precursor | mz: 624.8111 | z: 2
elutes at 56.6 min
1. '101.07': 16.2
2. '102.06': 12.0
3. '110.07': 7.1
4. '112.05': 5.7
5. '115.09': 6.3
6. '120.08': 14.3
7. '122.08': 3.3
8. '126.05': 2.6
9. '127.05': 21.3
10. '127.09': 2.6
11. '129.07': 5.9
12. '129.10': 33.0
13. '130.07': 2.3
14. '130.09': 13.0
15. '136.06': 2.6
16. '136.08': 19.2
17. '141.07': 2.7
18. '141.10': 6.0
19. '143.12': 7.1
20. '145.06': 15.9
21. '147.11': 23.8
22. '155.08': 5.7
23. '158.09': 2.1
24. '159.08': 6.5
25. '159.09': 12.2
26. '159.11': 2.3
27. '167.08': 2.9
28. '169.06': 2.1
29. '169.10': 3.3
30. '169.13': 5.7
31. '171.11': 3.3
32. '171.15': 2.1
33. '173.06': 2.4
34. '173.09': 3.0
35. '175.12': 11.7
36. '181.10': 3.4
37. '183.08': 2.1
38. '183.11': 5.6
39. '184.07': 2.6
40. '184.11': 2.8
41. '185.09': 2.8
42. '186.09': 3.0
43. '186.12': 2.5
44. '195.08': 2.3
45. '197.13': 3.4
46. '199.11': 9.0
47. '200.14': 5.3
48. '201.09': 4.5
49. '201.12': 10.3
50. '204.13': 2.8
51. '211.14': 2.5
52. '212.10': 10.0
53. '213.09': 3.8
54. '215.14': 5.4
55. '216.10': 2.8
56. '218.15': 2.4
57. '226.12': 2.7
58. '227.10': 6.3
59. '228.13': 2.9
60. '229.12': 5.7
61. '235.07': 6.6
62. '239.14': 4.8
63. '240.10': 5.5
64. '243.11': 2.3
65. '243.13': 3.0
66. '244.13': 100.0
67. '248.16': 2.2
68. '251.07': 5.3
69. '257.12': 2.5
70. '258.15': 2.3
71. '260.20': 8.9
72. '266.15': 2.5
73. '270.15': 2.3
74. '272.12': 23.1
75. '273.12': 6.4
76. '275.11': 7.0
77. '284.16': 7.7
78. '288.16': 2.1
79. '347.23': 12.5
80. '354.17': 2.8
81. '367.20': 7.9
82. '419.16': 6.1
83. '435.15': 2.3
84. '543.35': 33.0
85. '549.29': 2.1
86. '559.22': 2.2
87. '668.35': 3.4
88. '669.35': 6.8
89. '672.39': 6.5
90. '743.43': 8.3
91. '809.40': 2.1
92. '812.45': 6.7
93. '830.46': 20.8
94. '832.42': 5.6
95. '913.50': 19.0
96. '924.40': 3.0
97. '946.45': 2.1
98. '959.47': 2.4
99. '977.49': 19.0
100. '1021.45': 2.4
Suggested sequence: (cam)-DVM(ox)SAEPVSLK (0.80); D(cam)VM(ox)SAEPVSLK (0.05)
Source protein: CBS domain-containing protein (D9Q98_008315, A0A9D4TGB3)
Location: 132-142
Labelled peaks for the first candidate:
* 102.06 = E immonium
* 129.10 = y1-H2O
* 130.09 = y1-NH3
* 145.06 = a1
* 147.11 = y1
* 173.06 = b1
* 244.13 = a2
* 260.20 = y2
* 266.15 = internal PVS-H2O
* 272.12 = b2
* 284.16 = internal PVS
* 347.23 = y3
* 419.16 = b3
* 435.15 = internal M(ox)SAE
* 543.35 = y5
* 559.22 = b5-H2O
* 672.39 = y6
* 743.43 = y7
* 812.45 = y8-H2O
* 830.46 = y8
* 913.50 = y9-CH4SO
* 959.47 = y9-H2O
* 977.49 = y9

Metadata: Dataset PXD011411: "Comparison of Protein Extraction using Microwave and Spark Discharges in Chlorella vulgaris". Species sampled: Chlorella vulgaris. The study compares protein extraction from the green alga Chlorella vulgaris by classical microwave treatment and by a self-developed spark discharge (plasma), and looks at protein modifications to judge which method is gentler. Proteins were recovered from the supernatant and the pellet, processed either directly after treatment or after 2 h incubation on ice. Sample details: material: whole cells; treatment: spark discharge; extract: pellet; time: directly processed. Protein digestion was performed with trypsin. The instrument in this experiment was Q Exactive; ions were fragmented by HCD.